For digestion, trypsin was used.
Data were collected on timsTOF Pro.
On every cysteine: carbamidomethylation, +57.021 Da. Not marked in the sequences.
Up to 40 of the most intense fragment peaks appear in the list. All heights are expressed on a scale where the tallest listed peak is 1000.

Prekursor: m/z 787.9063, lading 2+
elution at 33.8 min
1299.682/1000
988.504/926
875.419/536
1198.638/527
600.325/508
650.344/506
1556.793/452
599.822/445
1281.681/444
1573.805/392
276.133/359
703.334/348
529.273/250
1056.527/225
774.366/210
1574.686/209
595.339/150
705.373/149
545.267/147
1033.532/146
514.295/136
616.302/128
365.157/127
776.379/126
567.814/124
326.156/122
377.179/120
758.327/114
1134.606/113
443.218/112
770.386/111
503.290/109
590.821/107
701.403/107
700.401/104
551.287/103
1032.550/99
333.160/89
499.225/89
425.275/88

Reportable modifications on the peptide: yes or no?
Nope.

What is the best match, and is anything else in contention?
FQTPILTASSPEGAR 0.99

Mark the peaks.
| m/z | ion |
|---|---|
| 276.13 | b(2) |
| 377.18 | b(3) |
| 425.28 | int. TPIL |
| 529.27 | y(5) |
| 590.82 | y(12)-H2O++ |
| 599.82 | y(12)++ |
| 600.33 | y(12)++ isotope |
| 616.30 | y(6) |
| 650.34 | y(13)++ |
| 700.40 | b(6) |
| 703.33 | y(7) |
| 705.37 | y(14)-H2O++ |
| 774.37 | y(8) |
| 875.42 | y(9) |
| 988.50 | y(10) |
| 1198.64 | y(12) |
| 1281.68 | y(13)-H2O |
| 1299.68 | y(13) |

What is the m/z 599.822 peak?
Ion: y(12)++. m/z: 599.822. Corresponds to the last 12 residues (PILTASSPEGAR), charge 2+.

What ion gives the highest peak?
m/z 1299.682 corresponds to y(13), i.e. the last 13 residues (TPILTASSPEGAR), charge 1+.